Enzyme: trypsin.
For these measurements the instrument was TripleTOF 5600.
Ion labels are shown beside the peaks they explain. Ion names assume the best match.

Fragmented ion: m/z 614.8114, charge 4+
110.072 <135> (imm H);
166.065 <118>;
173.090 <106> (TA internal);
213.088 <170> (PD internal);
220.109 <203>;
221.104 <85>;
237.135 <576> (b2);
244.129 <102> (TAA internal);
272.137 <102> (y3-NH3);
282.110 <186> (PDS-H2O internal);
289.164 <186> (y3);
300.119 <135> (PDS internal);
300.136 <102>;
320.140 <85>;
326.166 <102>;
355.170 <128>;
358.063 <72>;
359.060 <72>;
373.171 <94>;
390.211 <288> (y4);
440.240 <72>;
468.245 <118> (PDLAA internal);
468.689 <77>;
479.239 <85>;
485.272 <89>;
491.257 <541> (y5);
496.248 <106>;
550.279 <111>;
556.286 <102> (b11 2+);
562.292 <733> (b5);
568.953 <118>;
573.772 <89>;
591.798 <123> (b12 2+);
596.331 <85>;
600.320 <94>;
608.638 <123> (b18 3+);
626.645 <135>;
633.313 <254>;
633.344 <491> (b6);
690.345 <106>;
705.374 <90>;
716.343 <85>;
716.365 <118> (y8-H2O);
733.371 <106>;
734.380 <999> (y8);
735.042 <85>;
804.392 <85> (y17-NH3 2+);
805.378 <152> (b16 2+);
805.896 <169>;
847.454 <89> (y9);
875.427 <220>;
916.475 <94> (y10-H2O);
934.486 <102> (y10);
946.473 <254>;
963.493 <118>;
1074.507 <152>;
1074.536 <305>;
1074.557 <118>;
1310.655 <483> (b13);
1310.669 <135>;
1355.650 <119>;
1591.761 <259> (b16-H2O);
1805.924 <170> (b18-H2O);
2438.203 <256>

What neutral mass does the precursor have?
M = (m/z − 1.00728) × 4 = 2455.216 Da.

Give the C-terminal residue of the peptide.
R, arginine.

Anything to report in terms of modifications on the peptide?
No.

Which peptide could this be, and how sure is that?
1. VHPDLAAQHAAAQPDSITAATTGGR [confident, 99%]

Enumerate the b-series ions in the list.
b2, b5, b6, b11, b12, b13, b16 and b18.

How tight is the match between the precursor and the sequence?
That is an error of -1.6 ppm, since the calculated m/z is 614.8124.